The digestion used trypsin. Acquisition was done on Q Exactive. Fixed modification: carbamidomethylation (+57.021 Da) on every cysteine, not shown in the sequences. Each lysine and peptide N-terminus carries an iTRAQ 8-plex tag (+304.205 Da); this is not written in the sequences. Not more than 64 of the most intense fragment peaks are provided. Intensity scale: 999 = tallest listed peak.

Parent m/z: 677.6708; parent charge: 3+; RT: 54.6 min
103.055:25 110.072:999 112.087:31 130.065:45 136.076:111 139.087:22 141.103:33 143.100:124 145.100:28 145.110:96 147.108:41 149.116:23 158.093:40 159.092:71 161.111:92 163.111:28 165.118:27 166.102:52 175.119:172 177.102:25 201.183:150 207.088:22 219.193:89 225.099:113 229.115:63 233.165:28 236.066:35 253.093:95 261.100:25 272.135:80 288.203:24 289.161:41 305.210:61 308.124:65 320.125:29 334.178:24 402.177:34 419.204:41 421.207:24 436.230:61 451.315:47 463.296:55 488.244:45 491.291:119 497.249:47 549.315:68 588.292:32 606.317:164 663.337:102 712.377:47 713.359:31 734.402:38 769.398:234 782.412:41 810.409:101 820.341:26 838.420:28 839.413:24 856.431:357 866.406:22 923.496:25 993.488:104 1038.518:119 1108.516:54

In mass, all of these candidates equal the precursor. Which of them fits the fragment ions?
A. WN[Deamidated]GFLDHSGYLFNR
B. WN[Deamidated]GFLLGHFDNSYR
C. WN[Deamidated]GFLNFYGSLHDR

The answer is A.

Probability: 0.99
Annotation: 110.072 H immonium, 856.431 y7, 769.398 y6, 175.119 y1, 606.317 b2, 491.291 b1, 1038.518 b6, 225.099 internal-HS, 136.076 Y immonium, 993.488 y8, 663.337 b3, 810.409 b4, 253.093 internal-DH, 272.135 y2-NH3, 159.092 W immonium, 549.315 y4, 308.124 internal-SGY, 305.210 whole tag, 436.230 y3, 463.296 a1, 1108.516 y9, 712.377 y5, 497.249 y8++, 488.244 y8-H2O++, 782.412 a4, 289.161 y2, 419.204 y3-NH3, 158.093 y1-NH3, 588.292 b7++, 112.087 R-NH3 immonium, 320.125 internal-N[Deamidated]GF, 838.420 y7-H2O, 923.496 b5, 334.178 internal-GYL, 421.207 internal-SGYL, 207.088 internal-HS-H2O